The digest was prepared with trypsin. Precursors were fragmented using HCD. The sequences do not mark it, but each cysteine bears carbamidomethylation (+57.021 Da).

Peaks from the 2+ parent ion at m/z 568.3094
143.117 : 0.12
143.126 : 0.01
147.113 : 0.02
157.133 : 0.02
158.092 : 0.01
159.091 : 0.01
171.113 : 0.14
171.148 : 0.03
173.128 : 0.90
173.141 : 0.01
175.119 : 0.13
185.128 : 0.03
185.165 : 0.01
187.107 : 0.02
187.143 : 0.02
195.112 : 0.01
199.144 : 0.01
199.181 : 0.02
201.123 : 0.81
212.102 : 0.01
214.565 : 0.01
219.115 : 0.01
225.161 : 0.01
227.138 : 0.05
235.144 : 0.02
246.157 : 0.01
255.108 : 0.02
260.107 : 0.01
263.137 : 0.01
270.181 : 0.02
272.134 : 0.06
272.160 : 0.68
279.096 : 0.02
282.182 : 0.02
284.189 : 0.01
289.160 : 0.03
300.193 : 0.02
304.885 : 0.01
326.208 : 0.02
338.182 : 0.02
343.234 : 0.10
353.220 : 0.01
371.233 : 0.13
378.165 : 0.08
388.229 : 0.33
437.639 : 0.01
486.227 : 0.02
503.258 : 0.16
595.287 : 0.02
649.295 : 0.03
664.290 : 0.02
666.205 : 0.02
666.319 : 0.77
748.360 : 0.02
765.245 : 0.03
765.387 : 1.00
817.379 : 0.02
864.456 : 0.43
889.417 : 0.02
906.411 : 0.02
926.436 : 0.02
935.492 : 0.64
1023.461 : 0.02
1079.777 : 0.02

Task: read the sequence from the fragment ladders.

Precursor: m/z 568.3094; charge: 2+; neutral mass: 1134.604 Da.

y ladder, read from the C-terminal end, beginning with water plus a proton (19.018):
y1 175.119: +156.101 = R
y2 289.160: +114.041 = N
y3 388.229: +99.069 = V
y4 503.258: +115.029 = D
y5 666.319: +163.061 = Y
y6 765.387: +99.068 = V
y7 864.456: +99.069 = V
y8 935.492: +71.036 = A
Step from the final y ion to the whole peptide (MH+): 200.12 = a gap that could be L/I + S, or T + V

With a proton (1.007) as the starting point, the b ladder from the N-terminus reads:
b2 201.123: +200.116 = a gap that could be L/I + S, or T + V
b3 272.160: +71.037 = A

What the steps support is <gap 200.116>AVVYDVNR; they leave the rest open.

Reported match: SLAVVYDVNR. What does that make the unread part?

- SL: calculated 200.116, observed 200.116
Calculated mass 1134.603 Da; observed 1134.604 Da.

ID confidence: secure, 99%
Peak labels: 175.12 = y1, 289.16 = y2, 388.23 = y3, 503.26 = y4, 666.32 = y5, 765.39 = y6, 864.46 = y7, 935.49 = y8, 201.12 = b2, 272.16 = b3, 158.09 = y1-NH3, 272.13 = y2-NH3, 486.23 = y4-NH3, 649.30 = y5-NH3, 748.36 = y6-NH3, 353.22 = b4-H2O, 173.13 = a2, 143.12 = int(AV-CO), 157.13 = int(LA-CO), 171.11 = int(AV), 171.15 = int(VV-CO), 185.13 = int(LA), 199.14 = int(VV), 235.14 = int(VY-CO), 263.14 = int(VY), 270.18 = int(AVV), 279.10 = int(YD), 378.17 = int(VYD)